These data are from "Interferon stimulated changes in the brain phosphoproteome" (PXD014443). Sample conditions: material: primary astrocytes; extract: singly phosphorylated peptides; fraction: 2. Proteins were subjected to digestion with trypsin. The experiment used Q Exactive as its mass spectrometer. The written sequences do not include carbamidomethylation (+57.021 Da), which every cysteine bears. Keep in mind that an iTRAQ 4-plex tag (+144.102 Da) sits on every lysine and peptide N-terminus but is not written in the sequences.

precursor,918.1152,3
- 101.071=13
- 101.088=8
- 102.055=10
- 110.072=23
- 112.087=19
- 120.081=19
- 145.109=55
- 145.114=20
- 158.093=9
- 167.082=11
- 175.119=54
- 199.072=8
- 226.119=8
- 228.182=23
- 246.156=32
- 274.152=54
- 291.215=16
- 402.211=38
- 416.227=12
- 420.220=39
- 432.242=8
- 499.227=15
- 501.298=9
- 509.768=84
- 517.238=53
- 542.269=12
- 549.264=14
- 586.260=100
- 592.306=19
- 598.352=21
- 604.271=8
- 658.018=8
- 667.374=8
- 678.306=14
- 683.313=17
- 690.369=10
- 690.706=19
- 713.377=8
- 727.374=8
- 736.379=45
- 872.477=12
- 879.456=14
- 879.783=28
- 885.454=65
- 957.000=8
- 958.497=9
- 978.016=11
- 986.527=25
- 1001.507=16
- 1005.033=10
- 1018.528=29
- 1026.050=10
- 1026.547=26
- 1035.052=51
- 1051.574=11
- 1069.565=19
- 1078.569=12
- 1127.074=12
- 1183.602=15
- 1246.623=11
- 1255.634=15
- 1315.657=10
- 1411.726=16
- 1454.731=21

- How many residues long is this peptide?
  22 residues.

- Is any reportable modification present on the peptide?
  Yes, list phosphorylation on S4.

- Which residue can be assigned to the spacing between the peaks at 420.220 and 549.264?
  The match is glutamate (E): gap 129.044, residue mass 129.043.

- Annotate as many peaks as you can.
  175.119 y1 +R | 420.220 y4 +TGS | 549.264 y5 +E | 678.306 y6 +E | 1018.528 y9 +AIR | 509.768 y9 2+ | 736.379 y14 2+ | 872.477 y15 2+ +K | 986.527 y17 2+ +PM | 1035.052 y18 2+ +P | 274.152 b1 +E | 402.211 b2 +Q | 517.238 b3 +D | 158.093 y1-NH3 | 1001.507 y9-NH3 | 1454.731 y14-NH3 | 727.374 y14-H2O 2+ | 978.016 y17-NH3 2+ | 1026.050 y18-H2O 2+ | 1026.547 y18-NH3 2+ | 1069.565 y19-H3PO4 2+ | 1127.074 y20-H3PO4 2+ | 499.227 b3-H2O | 586.260 b4-H3PO4 | 683.313 b5-H3PO4 | 1183.602 b8-H3PO4 | 592.306 b8-H3PO4 2+ | 246.156 a1 | 885.454 parent-H3PO4 3+ | 226.119 int. PGA | 501.298 int. PMK | 598.352 int. PPMK | 101.071 imm(Q) | 102.055 imm(E) | 112.087 imm(R-NH3) | 145.109 cleaved tag

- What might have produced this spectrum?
  EQDS(ph)PPMKPGALDAIREETGSR
Estimated probability: 99%

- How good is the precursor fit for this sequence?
  The theoretical m/z is 918.1120, which gives an error of +3.5 ppm.

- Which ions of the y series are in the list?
  y1, y4, y5, y6, y9, y14, y15, y17 and y18.